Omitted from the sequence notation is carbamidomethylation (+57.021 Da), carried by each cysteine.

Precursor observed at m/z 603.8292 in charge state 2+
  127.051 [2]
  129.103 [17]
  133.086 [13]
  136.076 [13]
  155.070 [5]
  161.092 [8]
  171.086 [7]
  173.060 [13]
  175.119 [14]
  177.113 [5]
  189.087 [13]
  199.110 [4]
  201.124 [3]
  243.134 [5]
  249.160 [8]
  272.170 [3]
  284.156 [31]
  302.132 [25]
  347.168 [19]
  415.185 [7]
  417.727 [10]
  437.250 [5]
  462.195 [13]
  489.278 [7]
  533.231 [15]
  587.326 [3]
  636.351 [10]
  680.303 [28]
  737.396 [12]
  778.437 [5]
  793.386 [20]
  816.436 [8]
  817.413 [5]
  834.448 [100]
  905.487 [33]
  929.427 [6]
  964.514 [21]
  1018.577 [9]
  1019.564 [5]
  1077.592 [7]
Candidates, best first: {"TSIAPTFSLNR": 0.99}
Elemental formula: C53H87N15O17
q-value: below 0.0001
Taxon: Brucella abortus
Precursor neutral mass: 1205.644 Da
Order taken from the database: T1-S2, S8-N10
Ion assignments:
a2 161.09
y1 175.12
b2 189.09
SI internal 201.12
y7^2 417.73
y4 489.28
y5 636.35
y6 737.40
y7-18 816.44
y7-17 817.41
y7 834.45
y8 905.49
y9 1018.58

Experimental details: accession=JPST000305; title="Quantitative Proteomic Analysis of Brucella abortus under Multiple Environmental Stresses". Organism: Brucella abortus. Experimental condition: strain: 104-M; material: cells. Protease used: trypsin. The data come from Q Exactive.